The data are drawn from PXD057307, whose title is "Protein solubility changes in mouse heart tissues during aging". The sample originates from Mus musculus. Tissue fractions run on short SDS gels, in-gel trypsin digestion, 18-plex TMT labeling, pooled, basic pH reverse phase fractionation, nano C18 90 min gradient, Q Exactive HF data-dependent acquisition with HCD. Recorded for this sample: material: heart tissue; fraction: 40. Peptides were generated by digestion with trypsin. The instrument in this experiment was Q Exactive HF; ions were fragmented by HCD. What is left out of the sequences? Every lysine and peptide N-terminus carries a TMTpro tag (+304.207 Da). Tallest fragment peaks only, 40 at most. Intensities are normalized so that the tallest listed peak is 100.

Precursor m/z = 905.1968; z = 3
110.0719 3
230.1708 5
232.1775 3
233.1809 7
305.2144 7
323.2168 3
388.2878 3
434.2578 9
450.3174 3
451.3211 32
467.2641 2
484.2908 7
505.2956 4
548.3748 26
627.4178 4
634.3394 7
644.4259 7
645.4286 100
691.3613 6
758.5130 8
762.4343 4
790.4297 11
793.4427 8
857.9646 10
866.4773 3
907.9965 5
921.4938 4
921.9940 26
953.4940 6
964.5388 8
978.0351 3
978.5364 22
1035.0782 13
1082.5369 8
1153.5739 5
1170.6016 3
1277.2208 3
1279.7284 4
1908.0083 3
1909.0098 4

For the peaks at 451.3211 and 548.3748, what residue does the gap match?
It works out to 97.0537, which fits proline (P) (residue mass 97.0528).

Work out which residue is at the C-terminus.
Lysine, written K.

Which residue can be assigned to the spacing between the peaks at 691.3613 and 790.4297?
Gap of 99.0684 observed, consistent with residue mass 99.0684 for valine (V).

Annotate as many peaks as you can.
y3+ at 645.4286, y1+ at 451.3211, y2+ at 548.3748, b11++ at 921.9940, b12++ at 978.5364, b13++ at 1035.0782, b5+ at 790.4297, b10++ at 857.9646, b1+ at 434.2578, b7+ at 1082.5369, b9++ at 793.4427, y4+ at 758.5130, b3+ at 634.3394, tag ion at 305.2144, b4+ at 691.3613, b6+ at 953.4940, b8+ at 1153.5739, b2+ at 505.2956, a5+ at 762.4343, y3-H2O+ at 627.4178, y3++ at 323.2168

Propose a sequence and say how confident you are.
- EAEGVYEAKEQLLPPK 99%